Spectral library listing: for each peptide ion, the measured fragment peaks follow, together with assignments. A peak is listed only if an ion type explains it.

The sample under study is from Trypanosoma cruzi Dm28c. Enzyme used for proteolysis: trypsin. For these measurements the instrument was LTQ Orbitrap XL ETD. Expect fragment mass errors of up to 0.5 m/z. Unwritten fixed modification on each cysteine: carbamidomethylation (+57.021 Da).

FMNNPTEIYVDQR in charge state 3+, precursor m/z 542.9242
251.2 6 a2
303.2 30 y2
340.8 27 y5++
344.3 17 b6-H2O++
353.2 6 b6++
397.3 16 y6++
408.8 28 b7-H2O++
418.2 64 y3
419.2 8 y3 iso1
461.9 6 y7++
474.4 16 b8++
507.2 15 b4
512.5 9 y8++
517.3 100 y4
518.3 16 y4 iso1
555.9 23 b9++
560.8 6 y9++
605.5 22 b10++
666.0 6 y11-H2O++
675.1 7 y11++
680.3 78 y5
681.3 28 y5 iso1
705.3 8 b6
793.5 16 y6
794.5 9 y6 iso1
834.3 54 b7
835.4 23 b7 iso1
947.4 44 b8
948.4 18 b8 iso1
1110.4 12 b9
Match confidence: confident